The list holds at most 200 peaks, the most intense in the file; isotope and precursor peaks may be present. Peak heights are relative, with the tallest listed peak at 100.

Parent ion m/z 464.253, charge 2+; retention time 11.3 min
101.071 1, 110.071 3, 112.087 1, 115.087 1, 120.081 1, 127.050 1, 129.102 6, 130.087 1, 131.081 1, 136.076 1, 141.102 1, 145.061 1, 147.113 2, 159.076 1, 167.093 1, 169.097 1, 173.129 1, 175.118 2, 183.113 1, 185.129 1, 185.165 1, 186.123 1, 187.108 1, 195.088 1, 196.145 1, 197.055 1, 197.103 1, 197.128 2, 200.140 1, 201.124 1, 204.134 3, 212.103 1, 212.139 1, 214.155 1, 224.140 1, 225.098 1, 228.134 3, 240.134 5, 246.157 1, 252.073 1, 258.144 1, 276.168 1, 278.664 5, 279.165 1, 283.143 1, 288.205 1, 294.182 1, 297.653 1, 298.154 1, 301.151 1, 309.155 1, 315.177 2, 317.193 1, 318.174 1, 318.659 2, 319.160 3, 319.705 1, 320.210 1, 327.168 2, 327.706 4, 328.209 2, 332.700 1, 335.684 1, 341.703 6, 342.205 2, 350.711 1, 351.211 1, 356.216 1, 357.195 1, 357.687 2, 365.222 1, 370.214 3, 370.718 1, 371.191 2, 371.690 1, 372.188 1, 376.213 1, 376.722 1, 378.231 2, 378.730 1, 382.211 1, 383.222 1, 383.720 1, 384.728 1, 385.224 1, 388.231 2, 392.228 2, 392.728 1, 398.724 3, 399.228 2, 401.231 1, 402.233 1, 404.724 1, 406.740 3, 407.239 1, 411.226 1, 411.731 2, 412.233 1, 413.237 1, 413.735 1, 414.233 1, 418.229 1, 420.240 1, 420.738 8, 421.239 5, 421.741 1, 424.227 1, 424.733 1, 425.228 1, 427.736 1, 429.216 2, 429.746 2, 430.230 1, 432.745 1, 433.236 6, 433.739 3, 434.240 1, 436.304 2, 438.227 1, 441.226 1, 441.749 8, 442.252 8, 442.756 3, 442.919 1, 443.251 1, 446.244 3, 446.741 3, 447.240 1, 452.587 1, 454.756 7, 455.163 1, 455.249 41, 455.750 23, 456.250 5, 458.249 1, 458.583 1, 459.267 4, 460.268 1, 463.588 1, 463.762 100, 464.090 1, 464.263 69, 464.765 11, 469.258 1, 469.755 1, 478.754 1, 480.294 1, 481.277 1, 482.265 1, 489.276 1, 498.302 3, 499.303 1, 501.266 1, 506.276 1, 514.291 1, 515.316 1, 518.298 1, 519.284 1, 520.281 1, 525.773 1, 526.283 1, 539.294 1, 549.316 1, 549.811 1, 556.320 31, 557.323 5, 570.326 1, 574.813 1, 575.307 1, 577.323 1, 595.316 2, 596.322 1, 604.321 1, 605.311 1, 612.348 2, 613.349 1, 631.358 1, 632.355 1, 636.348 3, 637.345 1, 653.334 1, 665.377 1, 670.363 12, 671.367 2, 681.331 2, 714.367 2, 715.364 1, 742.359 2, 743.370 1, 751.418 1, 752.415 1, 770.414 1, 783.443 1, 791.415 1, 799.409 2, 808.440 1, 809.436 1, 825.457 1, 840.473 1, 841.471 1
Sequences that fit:
* GSINPAAAAR, probability 0.99
Mods: none
Calculated monoisotopic mass: 926.4934 Da
Bonds covered: 8 of 9
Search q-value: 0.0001
Protein match: Tetratricopeptide TPR_2 repeat protein (Amuc_0610, B2UPH0)
Protein positions: 294-303
Taxon: Akkermansia muciniphila
Measured neutral mass: 926.491 Da
Order not shown by the fragments: G1-S2
Annotated peaks: 112.087 (R-NH3 immonium); 127.050 (b2-H2O); 141.102 (int PA-CO); 145.061 (b2); 169.097 (int PA); 173.129 (int SI-CO); 175.118 (y1); 183.113 (int SI-H2O); 200.140 (int IN-CO); 201.124 (int SI); 212.103 (int NP); 228.134 (int IN); 240.134 (b3-H2O); 246.157 (y2); 258.144 (b3); 278.664 (y6²⁺); 279.165 (y6²⁺ M+1); 317.193 (y3); 327.168 (y7-NH3²⁺); 335.684 (y7²⁺); 372.188 (b4); 382.211 (int PAAAA); 388.231 (y4); 392.228 (y8²⁺); 392.728 (y8²⁺ M+1); 455.249 (parent-H2O²⁺); 455.750 (parent-H2O²⁺ M+1); 456.250 (parent-H2O²⁺ M+2); 459.267 (y5); 460.268 (y5 M+1); 539.294 (y6-NH3); 556.320 (y6); 557.323 (y6 M+1); 653.334 (y7-NH3); 670.363 (y7); 671.367 (y7 M+1); 783.443 (y8)

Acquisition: Organism(s): Akkermansia muciniphila ATCC BAA-835. The sample: strain: MucT (ATCC BAA-835); material: cells; medium: basal medium; treatment: vehicle control; time: 21 h. The proteins underwent trypsin digestion. Which instrument and fragmentation? Orbitrap Exploris 480 and HCD.